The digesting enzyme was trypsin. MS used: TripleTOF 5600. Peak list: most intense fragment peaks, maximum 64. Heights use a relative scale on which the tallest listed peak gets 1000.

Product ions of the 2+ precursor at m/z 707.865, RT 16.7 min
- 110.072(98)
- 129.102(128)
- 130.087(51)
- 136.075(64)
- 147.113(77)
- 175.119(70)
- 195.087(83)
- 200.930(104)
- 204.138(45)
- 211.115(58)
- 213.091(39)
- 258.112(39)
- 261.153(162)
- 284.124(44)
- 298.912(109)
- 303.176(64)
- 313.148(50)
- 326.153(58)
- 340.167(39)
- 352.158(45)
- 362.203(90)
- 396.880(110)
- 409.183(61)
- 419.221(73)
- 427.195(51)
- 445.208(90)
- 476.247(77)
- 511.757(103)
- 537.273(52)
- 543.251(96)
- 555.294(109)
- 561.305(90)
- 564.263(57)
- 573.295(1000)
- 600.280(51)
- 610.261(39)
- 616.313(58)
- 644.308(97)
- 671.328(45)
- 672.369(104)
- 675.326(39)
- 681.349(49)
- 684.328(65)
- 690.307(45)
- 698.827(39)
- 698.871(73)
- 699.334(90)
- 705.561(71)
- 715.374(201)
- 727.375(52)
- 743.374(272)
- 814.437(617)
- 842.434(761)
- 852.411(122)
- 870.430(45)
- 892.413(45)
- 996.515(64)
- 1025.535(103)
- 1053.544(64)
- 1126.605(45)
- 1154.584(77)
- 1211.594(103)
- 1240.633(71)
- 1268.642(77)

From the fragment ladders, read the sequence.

The precursor appears at m/z 707.865 with charge 2+; its neutral mass is 1413.715 Da.

y ladder, starting at 19.018 for water plus a proton, read from the C-terminus:
y1 147.113: +128.095 = K
y2 204.138: +57.025 = G
y3 261.153: +57.015 = G
y4 362.203: +101.050 = T
y5 419.221: +57.018 = G
y6 476.247: +57.026 = G
y7 573.295: +97.048 = P
y8 672.369: +99.074 = V
Whole peptide (MH+) minus the last y ion: 742.35 = a stretch that the mass alone does not identify

The b ions, taken from the N-terminus, build up from a proton (1.007):
b? 543.251: +542.244 = a stretch that the mass alone does not identify
b? 644.308: +101.057 = T
b? 743.374: +99.066 = V
b? 842.434: +99.060 = V
b? 996.515: +154.081 = a gap that fits G + P (order open)
b? 1053.544: +57.029 = G
b? 1154.584: +101.040 = T
b? 1211.594: +57.010 = G
Remaining mass between the last b ion and MH+ - H2O: 185.12 = a gap that fits G + K (order open)

Together the steps give [gap 542.244]TVVPGGTGGK, with each open stretch written as its mass.

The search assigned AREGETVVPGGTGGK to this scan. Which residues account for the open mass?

542.244 Da is AREGE, whose residues add up to 542.245.
The whole peptide comes to 1413.721 Da, against 1413.715 measured.

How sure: secure, 99%
What each peak is: 573.295 -> y7, 842.434 -> b8, 743.374 -> b7, 715.374 -> a7, 261.153 -> y3, 129.102 -> y1-H2O, 555.294 -> y7-H2O, 672.369 -> y8, 1025.535 -> a11, 1211.594 -> b13, 644.308 -> b6, 543.251 -> b5, 362.203 -> y4, 476.247 -> y6, 1268.642 -> b14, 147.113 -> y1, 1154.584 -> b12, 419.221 -> y5, 698.871 -> precursor-H2O²⁺, 1240.633 -> a14, 996.515 -> b10, 1053.544 -> b11, 211.115 -> b2-NH3, 130.087 -> y1-NH3, 427.195 -> PGGTGG internal, 204.138 -> y2, 340.167 -> b3-NH3